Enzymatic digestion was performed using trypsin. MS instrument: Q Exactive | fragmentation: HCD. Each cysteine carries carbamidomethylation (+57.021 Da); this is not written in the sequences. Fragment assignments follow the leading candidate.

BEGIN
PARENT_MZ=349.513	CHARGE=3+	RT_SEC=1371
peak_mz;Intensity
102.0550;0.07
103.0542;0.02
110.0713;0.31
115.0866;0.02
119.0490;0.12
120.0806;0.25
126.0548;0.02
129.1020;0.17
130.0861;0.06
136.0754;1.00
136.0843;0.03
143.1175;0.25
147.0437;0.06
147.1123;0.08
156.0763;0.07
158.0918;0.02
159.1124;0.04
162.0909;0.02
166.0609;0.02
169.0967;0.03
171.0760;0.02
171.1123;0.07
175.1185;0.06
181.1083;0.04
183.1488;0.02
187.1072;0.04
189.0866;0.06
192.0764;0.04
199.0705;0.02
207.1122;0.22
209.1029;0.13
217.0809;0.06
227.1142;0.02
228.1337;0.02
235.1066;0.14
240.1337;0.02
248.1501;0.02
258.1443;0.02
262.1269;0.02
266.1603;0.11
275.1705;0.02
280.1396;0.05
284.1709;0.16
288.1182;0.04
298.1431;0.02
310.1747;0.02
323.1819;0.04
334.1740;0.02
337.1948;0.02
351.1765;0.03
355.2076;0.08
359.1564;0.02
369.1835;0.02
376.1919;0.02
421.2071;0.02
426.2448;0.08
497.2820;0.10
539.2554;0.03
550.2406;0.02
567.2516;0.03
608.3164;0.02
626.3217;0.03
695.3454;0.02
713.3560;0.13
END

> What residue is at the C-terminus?
Lysine [K].

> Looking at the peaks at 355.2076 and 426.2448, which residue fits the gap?
The observed gap, 71.0372, agrees with the residue mass of alanine (A), 71.0371.

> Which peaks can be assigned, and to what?
- 102.0550: Imm-E
- 110.0713: Imm-H
- 129.1020: y1-H2O
- 130.0861: y1-NH3
- 136.0754: Imm-Y
- 143.1175: AV-CO internal
- 147.1123: y1
- 159.1124: VS-CO internal
- 169.0967: VS-H2O internal
- 171.1123: AV internal
- 181.1083: AH-CO internal
- 187.1072: VS internal
- 189.0866: SE-CO internal
- 199.0705: SE-H2O internal
- 207.1122: a2
- 209.1029: AH internal
- 217.0809: SE internal
- 235.1066: b2
- 240.1337: AVS-H2O internal
- 258.1443: AVS internal
- 266.1603: y2-H2O
- 280.1396: AAH internal
- 284.1709: y2
- 288.1182: SEA internal
- 334.1740: b3
- 337.1948: y3-H2O
- 351.1765: AAAH internal
- 355.2076: y3
- 359.1564: SEAA internal
- 421.2071: b4
- 426.2448: y4
- 497.2820: y5
- 608.3164: y6-H2O
- 626.3217: y6
- 695.3454: y7-H2O
- 713.3560: y7

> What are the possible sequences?
YAVSEAAAHK
Conf.: confident